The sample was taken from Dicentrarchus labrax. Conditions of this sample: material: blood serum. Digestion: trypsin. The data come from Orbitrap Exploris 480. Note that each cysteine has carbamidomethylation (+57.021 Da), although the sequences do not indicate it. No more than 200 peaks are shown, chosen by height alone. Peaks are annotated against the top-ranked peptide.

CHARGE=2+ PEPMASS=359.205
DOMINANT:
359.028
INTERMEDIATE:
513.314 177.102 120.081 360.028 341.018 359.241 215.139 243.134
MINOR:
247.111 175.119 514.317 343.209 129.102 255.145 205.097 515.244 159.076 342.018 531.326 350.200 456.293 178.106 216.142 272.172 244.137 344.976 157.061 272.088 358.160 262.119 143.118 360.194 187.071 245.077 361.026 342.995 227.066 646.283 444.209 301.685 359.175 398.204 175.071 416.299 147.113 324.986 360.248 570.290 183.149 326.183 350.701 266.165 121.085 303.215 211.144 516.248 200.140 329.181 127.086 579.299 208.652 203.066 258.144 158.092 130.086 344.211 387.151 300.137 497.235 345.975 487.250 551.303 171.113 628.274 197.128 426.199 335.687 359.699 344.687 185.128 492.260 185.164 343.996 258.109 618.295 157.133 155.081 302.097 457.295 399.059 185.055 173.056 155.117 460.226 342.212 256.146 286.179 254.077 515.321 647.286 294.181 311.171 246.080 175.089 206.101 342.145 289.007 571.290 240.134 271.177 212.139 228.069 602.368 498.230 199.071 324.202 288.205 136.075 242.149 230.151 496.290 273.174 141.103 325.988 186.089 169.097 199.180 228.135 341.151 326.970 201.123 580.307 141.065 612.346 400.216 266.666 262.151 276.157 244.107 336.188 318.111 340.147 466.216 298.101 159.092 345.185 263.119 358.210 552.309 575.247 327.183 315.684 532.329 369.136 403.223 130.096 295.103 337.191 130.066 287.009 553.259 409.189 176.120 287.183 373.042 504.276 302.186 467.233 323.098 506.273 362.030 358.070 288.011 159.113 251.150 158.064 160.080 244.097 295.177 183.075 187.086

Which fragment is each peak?
ion	m/z
y1+ +R	175.12
y2+ +P	272.17
y3+ +A	343.21
y4+ +L	456.29
y5+ +G	513.31
b2+ +GF	205.10
b3+ +G	262.12
y1-NH3+	158.09
y2-NH3+	255.15
y3-NH3+	326.18
y5-NH3+	496.29
b2-H2O+	187.09
b3-H2O+	244.11
a2+	177.10
precursor-H2O++	350.20
int(AP-CO)	141.10
int(GL-CO)	143.12
int(LA-CO)	157.13
int(AP)	169.10
int(GL)	171.11
int(LA)	185.13
int(GLA)	242.15
imm F	120.08
imm F isotope	121.09
y1+ isotope	176.12
a2+ isotope	178.11
b2+ isotope	206.10
y2-NH3+ isotope	256.15
y2+ isotope	273.17
y3-NH3+ isotope	327.18
y3+ isotope	344.21
precursor-H2O++ isotope	350.70
y4+ isotope	457.30
y5+ isotope	514.32
y5+ 2nd isotope	515.32

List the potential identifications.
GFGLAPR
ID confidence: probable

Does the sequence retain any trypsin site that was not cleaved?
No, none.

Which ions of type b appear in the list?
b2 and b3.